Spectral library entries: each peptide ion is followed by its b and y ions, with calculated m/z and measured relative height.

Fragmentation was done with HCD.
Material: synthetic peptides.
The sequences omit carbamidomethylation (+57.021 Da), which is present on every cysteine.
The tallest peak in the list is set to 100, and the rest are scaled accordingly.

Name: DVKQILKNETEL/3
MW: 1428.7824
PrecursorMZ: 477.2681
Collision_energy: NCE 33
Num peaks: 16
132.10 100 y1
215.10 8 b2
261.14 1 y2
343.20 7 b3
413.26 1 b7^2
470.28 5 b8^2
471.26 20 b4
534.81 7 b9^2
584.34 20 b5
608.35 2 y10^2
649.85 2 b11^2
697.42 8 b6
733.37 2 y6
825.52 2 b7
846.46 1 y7
1068.60 1 b9

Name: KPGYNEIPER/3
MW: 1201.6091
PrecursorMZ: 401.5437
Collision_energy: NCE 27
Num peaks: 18
175.12 12 y1
201.11 6 y3^2
226.15 1 b2
257.65 1 y4^2
280.64 1 b5^2
283.18 1 b3
304.16 2 y2
345.17 2 b6^2
379.20 2 y6^2
401.21 100 y3
401.71 1 b7^2
446.24 1 b4
514.30 2 y4
560.28 6 b5
643.34 1 y5
689.33 31 b6
757.38 1 y6
802.41 1 b7

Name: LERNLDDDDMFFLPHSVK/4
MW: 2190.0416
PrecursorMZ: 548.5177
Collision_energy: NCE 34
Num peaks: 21
147.11 29 y1
243.13 10 b2
246.18 3 y2
284.17 13 y5^2
333.21 17 y3
371.20 9 b6^2
399.24 4 b3
414.24 4 y7^2
470.27 14 y4
487.78 4 y8^2
513.28 23 b4
543.74 12 b9^2
567.32 100 y5
626.36 9 b5
680.41 22 y6
741.39 14 b6
827.48 29 y7
856.42 4 b7
974.55 11 y8
1086.47 22 b9
1217.51 13 b10

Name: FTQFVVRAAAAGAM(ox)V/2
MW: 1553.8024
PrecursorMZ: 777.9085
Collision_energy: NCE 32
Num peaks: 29
118.09 1 y1
249.12 9 b2
265.12 100 y2
336.16 15 y3
377.18 20 b3
393.18 11 y4
464.22 14 y5
475.27 2 b8^2
510.78 6 b9^2
524.25 11 b4
535.25 9 y6
546.30 7 b10^2
581.82 2 b11^2
606.29 3 y7
610.33 10 b12^2
623.32 6 b5
645.85 3 b13^2
833.43 16 y9
878.49 15 b7
932.50 25 y10
949.53 9 b8
1020.56 31 b9
1031.57 19 y11
1091.60 38 b10
1162.64 45 b11
1178.64 23 y12
1219.66 27 b12
1290.70 46 b13
1306.69 5 y13

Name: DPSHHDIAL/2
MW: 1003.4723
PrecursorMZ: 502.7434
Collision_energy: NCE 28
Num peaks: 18
132.10 36 y1
203.14 43 y2
213.09 4 b2
287.62 8 b5^2
300.12 2 b3
316.22 2 y3
345.14 55 b6^2
396.70 3 y7^2
401.68 79 b7^2
437.20 100 b8^2
445.23 49 y8^2
568.31 3 y5
574.24 19 b5
689.26 55 b6
705.37 5 y6
792.40 7 y7
802.35 41 b7
873.38 30 b8

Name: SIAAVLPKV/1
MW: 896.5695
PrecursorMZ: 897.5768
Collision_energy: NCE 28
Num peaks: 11
201.12 2 b2
246.18 9 y2
272.16 8 b3
343.20 36 b4
343.23 100 y3
442.27 71 b5
456.32 41 y4
555.35 21 b6
626.42 6 y6
652.40 2 b7
697.46 6 y7

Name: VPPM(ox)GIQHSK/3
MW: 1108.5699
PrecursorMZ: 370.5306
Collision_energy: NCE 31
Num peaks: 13
147.11 15 y1
197.13 19 b2
234.14 40 y2
371.20 34 y3
408.71 8 y7^2
457.23 100 y8^2
482.24 19 b9^2
499.26 15 y4
505.76 36 y9^2
612.35 2 y5
669.37 43 y6
816.40 24 y7
913.46 3 y8

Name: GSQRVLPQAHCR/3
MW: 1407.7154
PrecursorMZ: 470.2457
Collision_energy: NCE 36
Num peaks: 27
145.06 6 b2
175.12 20 y1
215.11 12 b4^2
236.61 27 y3^2
264.65 7 b5^2
272.13 8 y4^2
321.19 6 b6^2
335.15 33 y2
336.16 5 y5^2
369.72 15 b7^2
384.68 28 y6^2
429.22 65 b4
433.75 2 b8^2
441.22 1 y7^2
472.21 56 y3
528.29 67 b5
543.25 100 y4
568.81 3 y9^2
632.84 8 y10^2
641.37 100 b6
671.30 44 y5
738.43 1 b7
768.36 74 y6
866.48 11 b8
881.44 3 y7
937.52 7 b9
980.51 1 y8

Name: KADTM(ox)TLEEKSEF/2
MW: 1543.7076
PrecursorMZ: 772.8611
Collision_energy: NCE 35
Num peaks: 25
166.09 78 y1
200.14 43 b2
295.13 13 y2
315.17 100 b3
332.65 6 b6^2
382.16 18 y3
416.21 23 b4
453.72 2 b8^2
510.26 86 y4
563.25 18 b5
565.26 3 y9^2
582.28 15 b10^2
615.78 3 y10^2
625.80 55 b11^2
639.30 47 y5
664.30 30 b6
768.34 26 y6
777.38 44 b7
881.43 12 y7
906.42 51 b8
982.47 11 y8
1035.47 63 b9
1163.56 17 b10
1230.56 4 y10
1345.58 4 y11

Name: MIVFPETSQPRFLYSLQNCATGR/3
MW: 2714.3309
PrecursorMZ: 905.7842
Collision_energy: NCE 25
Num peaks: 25
175.12 1 y1
232.14 1 y2
245.13 45 b2
333.19 1 y3
344.20 48 b3
404.23 1 y4
491.27 11 b4
503.74 1 y9^2
564.26 1 y5
585.27 1 y10^2
678.30 2 y6
717.36 1 b6
717.37 1 b12^2
806.36 1 y7
841.93 5 y14^2
949.47 3 y16^2
999.99 4 y17^2
1006.47 2 y9
1064.52 3 y18^2
1113.04 100 y19^2
1169.54 1 y10
1186.58 30 y20^2
1236.11 23 y21^2
1242.61 1 b21^2
1292.65 1 y22^2

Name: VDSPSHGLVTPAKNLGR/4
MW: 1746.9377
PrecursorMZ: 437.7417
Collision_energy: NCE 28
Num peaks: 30
175.12 7 y1
215.10 37 b2
232.14 5 y2
294.18 12 y5^2
302.13 2 b3
329.70 2 y6^2
345.22 10 y3
378.23 82 y7^2
397.20 2 b8^2
421.58 35 y12^3
428.75 22 y8^2
450.59 24 y13^3
459.27 54 y4
478.29 4 y9^2
482.94 100 y14^3
506.28 15 b15^3
511.95 100 y15^3
534.83 2 y10^2
550.30 82 y16^3
563.34 42 y11^2
587.36 30 y5
631.87 29 y12^2
658.40 26 y6
675.39 35 y13^2
723.91 28 y14^2
755.45 73 y7
793.38 14 b8
856.50 13 y8
955.57 6 y9
1125.67 6 y11

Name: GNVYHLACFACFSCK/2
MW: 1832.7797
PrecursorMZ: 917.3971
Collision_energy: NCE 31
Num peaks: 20
136.07 29 imm(Y)
147.11 20 y1
172.07 74 b2
271.14 69 b3
307.14 51 y2
394.18 25 y3
541.24 27 y4
571.26 49 b5
684.35 55 b6
700.80 49 y11^2
701.27 59 y5
772.31 46 y6
782.33 24 y12^2
915.41 16 b8
919.38 18 y7
1062.48 15 b9
1079.41 46 y8
1150.45 100 y9
1263.53 51 y10
1400.59 22 y11

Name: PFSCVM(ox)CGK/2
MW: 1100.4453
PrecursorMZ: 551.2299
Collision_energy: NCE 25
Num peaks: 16
147.11 3 y1
204.13 4 y2
245.13 37 b2
332.16 9 b3
364.16 8 y3
429.17 2 y7^2
492.19 3 b4
502.70 6 y8^2
511.20 10 y4
591.26 4 b5
610.27 7 y5
738.29 2 b6
770.30 14 y6
857.33 100 y7
955.35 1 b8
1004.40 38 y8